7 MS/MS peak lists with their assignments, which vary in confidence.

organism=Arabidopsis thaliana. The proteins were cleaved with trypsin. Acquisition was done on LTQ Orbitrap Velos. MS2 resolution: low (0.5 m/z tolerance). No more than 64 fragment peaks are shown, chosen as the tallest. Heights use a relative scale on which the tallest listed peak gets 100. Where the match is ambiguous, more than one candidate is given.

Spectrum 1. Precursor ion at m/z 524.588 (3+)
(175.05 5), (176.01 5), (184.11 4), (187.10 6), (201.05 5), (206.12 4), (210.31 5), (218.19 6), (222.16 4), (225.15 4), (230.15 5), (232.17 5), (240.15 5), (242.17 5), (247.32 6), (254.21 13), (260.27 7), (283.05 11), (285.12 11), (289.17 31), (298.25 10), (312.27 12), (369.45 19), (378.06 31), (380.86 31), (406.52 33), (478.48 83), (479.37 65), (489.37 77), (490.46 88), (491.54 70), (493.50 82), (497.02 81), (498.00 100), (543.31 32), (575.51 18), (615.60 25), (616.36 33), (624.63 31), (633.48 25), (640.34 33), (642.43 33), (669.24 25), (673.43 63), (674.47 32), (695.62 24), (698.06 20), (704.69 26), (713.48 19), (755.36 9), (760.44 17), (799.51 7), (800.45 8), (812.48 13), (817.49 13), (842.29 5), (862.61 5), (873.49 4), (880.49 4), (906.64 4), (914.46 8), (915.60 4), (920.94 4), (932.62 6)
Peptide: RPANSNN[Deamidated]GSGNNVAAK
Estimated confidence: 0.95
Other possibilities: -
Modified residues: deamidation on N7
Calculated monoisotopic mass: 1570.7448 Da
Backbone bonds with an ion: 10 of 15
Peak labels:
* 201.05 = y2-NH3
* 218.19 = y2
* 254.21 = b2
* 289.17 = y3
* 378.06 = b7²⁺
* 380.86 = y8²⁺
* 406.52 = b8²⁺
* 478.48 = b10²⁺
* 616.36 = y6
* 624.63 = y13²⁺
* 633.48 = b13-H2O²⁺
* 640.34 = b6
* 642.43 = b13²⁺
* 669.24 = b14-H2O²⁺ or b14-NH3²⁺
* 673.43 = y7
* 674.47 = y7 M+1
* 704.69 = b15-H2O²⁺ or b15-NH3²⁺
* 713.48 = b15²⁺
* 755.36 = b7
* 760.44 = y8
* 800.45 = y9-NH3
* 812.48 = b8
* 817.49 = y9
* 914.46 = y10-H2O
* 915.60 = y10-H2O M+1
* 932.62 = y10

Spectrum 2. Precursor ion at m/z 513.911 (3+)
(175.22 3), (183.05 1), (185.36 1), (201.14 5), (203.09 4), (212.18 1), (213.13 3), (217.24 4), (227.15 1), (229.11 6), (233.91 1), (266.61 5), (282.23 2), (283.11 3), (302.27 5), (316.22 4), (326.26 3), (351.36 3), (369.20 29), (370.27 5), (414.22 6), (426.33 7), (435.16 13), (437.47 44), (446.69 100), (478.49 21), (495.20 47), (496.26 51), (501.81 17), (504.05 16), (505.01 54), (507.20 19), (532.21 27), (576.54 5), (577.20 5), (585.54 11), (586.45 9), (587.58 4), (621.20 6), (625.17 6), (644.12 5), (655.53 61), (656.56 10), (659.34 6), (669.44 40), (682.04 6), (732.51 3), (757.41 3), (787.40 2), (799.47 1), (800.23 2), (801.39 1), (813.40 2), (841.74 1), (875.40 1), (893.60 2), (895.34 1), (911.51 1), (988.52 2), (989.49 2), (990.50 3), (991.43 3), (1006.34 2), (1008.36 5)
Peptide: DSPANAS[Formyl]HSLYPPR
Estimated confidence: 0.65
Other possibilities: -
Peak labels:
* 203.09 = b2
* 266.61 = y4²⁺
* 369.20 = y3
* 370.27 = y3 M+1
* 435.16 = y7²⁺
* 446.69 = y12³⁺
* 505.01 = b10²⁺
* 532.21 = y4
* 585.54 = y10²⁺
* 669.44 = y12²⁺
* 732.51 = y6
* 895.34 = b9
* 990.50 = b10-H2O
* 1008.36 = b10

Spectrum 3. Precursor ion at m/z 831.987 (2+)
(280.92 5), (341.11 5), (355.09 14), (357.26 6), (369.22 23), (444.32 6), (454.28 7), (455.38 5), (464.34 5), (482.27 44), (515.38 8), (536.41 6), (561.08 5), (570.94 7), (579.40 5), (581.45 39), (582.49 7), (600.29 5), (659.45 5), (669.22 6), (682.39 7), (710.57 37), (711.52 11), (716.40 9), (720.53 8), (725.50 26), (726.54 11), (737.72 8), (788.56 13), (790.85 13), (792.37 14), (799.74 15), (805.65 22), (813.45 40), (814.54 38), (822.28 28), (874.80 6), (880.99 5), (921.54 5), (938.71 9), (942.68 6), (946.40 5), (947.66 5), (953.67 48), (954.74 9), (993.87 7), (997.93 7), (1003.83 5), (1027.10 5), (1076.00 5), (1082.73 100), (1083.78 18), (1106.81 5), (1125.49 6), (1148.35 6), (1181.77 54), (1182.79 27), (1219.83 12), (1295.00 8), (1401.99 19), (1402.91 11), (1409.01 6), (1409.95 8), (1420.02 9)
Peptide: [Acetyl]-LVNLVEIDPLASIPK
Estimated confidence: 0.85
Other possibilities: -
Modified residues: acetylation on the N-terminus
Calculated monoisotopic mass: 1661.9604 Da
Backbone bonds with an ion: 10 of 14
Peak labels:
* 357.26 = y3
* 369.22 = b3
* 444.32 = y4
* 464.34 = b4-H2O
* 482.27 = b4
* 515.38 = y5
* 581.45 = b5
* 582.49 = b5 M+1
* 710.57 = b6
* 711.52 = b6 M+1
* 725.50 = y7
* 726.54 = y7 M+1
* 805.65 = b7-H2O
* 921.54 = b8-NH3
* 938.71 = b8
* 953.67 = y9
* 954.74 = y9 M+1
* 1082.73 = y10
* 1083.78 = y10 M+1
* 1181.77 = y11
* 1182.79 = y11 M+1
* 1219.83 = b11
* 1295.00 = y12
* 1401.99 = b13-H2O
* 1409.01 = y13
* 1420.02 = b13

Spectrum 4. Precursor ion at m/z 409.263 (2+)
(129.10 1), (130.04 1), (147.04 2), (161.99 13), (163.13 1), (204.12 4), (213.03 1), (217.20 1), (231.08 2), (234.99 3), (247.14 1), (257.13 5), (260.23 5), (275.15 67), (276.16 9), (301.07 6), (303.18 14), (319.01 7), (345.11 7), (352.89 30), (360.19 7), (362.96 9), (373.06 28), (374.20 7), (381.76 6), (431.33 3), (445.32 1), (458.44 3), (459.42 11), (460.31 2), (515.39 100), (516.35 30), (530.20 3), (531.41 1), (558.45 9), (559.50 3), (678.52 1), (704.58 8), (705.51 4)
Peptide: [Delta:H(2)C(2)]-LYGVVLK
Estimated confidence: 0.75
Other possibilities: -
Peak labels:
* 260.23 = y2
* 275.15 = a2
* 303.18 = b2
* 360.19 = b3
* 431.33 = a4
* 458.44 = y4
* 459.42 = b4
* 460.31 = b4 M+1
* 515.39 = y5
* 516.35 = y5 M+1
* 558.45 = b5
* 559.50 = b5 M+1

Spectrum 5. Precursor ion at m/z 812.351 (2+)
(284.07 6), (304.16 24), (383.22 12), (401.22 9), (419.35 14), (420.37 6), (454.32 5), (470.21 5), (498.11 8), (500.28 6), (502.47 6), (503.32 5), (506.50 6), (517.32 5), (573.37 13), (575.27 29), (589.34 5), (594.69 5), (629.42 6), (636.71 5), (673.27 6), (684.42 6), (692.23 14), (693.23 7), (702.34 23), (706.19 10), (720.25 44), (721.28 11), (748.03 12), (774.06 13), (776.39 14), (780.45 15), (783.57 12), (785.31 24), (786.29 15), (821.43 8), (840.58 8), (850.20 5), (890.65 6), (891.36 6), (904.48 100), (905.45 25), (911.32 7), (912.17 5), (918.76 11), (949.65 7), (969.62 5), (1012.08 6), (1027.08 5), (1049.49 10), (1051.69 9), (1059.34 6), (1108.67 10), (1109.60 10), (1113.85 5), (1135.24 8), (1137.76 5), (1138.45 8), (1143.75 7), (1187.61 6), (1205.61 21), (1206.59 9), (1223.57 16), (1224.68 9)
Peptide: [Acetyl]-DGSVDGFTPMGVDER
Estimated confidence: 0.85
Other possibilities: -
Modified residues: acetylation on the N-terminus
Calculated monoisotopic mass: 1622.6883 Da
Backbone bonds with an ion: 9 of 14
Peak labels:
* 284.07 = b3-H2O
* 304.16 = y2
* 383.22 = b4-H2O
* 401.22 = b4
* 419.35 = y3
* 498.11 = b5-H2O
* 500.28 = y4-H2O
* 573.37 = b6
* 575.27 = y5
* 702.34 = b7-H2O
* 706.19 = y6
* 720.25 = b7
* 721.28 = b7 M+1
* 821.43 = b8
* 904.48 = y8
* 905.45 = y8 M+1
* 1049.49 = b10
* 1051.69 = y9
* 1108.67 = y10
* 1187.61 = b12-H2O
* 1205.61 = b12
* 1206.59 = b12 M+1
* 1223.57 = y11
* 1224.68 = y11 M+1

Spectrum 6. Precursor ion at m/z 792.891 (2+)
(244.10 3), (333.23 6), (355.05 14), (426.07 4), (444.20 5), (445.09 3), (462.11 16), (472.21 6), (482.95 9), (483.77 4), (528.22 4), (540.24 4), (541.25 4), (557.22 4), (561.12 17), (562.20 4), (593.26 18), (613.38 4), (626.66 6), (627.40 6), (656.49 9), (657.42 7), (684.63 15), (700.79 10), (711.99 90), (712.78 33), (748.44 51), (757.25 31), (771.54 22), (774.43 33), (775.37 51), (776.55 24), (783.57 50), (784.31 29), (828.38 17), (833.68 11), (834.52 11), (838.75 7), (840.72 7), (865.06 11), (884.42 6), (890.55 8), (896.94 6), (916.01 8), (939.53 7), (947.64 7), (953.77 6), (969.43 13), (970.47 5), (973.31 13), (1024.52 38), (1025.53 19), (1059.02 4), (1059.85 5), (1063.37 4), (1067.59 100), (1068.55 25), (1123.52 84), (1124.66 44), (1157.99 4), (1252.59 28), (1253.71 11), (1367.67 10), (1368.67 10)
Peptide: ALSTS[Formyl]KPDPVVEDQA
Estimated confidence: 0.50
Other possibilities: ALST[Formyl]SKPDPVVEDQA, 0.30; ALS[Formyl]TSKPDPVVEDQA, 0.05
Peak labels (first sequence):
* 244.10 = a3
* 333.23 = y3
* 355.05 = b4-H2O
* 444.20 = y4-H2O
* 462.11 = y4
* 540.24 = y10-H2O²⁺
* 561.12 = y5
* 562.20 = y5 M+1
* 700.79 = y13²⁺
* 748.44 = b14²⁺ or y14-H2O²⁺
* 757.25 = y7
* 783.57 = precursor-H2O²⁺
* 828.38 = b8
* 969.43 = y9
* 970.47 = y9 M+1
* 1024.52 = b10
* 1025.53 = b10 M+1
* 1123.52 = b11
* 1124.66 = b11 M+1
* 1252.59 = b12
* 1253.71 = b12 M+1
* 1367.67 = b13
* 1368.67 = b13 M+1

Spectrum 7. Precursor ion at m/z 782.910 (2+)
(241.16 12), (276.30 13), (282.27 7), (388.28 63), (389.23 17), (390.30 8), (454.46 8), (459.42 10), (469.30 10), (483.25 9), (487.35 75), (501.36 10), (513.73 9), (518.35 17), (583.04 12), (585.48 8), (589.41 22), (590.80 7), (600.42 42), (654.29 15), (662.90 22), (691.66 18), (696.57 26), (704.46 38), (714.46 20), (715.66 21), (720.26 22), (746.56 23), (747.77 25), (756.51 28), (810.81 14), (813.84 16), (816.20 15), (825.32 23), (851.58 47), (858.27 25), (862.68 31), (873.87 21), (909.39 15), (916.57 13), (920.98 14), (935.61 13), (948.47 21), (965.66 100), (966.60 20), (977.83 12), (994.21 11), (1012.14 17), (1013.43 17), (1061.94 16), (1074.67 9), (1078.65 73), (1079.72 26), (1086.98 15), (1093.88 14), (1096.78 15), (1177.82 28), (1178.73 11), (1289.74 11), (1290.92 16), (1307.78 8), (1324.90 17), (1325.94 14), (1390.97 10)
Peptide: [Delta:H(2)C(2)]-TLFVINFDAQNTR
Estimated confidence: 0.85
Other possibilities: -
Modified residues: an acetaldehyde adduct on the N-terminus
Calculated monoisotopic mass: 1563.8045 Da
Backbone bonds with an ion: 10 of 12
Peak labels:
* 241.16 = b2
* 276.30 = y2
* 388.28 = b3
* 389.23 = b3 M+1
* 459.42 = a4
* 469.30 = b4-H2O
* 483.25 = y8²⁺
* 487.35 = b4
* 501.36 = y4-NH3
* 518.35 = y4
* 589.41 = y5
* 600.42 = b5
* 662.90 = y11²⁺
* 696.57 = b6-H2O
* 704.46 = y6
* 714.46 = b6
* 851.58 = y7
* 965.66 = y8
* 966.60 = y8 M+1
* 1078.65 = y9
* 1079.72 = y9 M+1
* 1177.82 = y10
* 1178.73 = y10 M+1
* 1289.74 = b11
* 1307.78 = y11-NH3
* 1324.90 = y11
* 1325.94 = y11 M+1
* 1390.97 = b12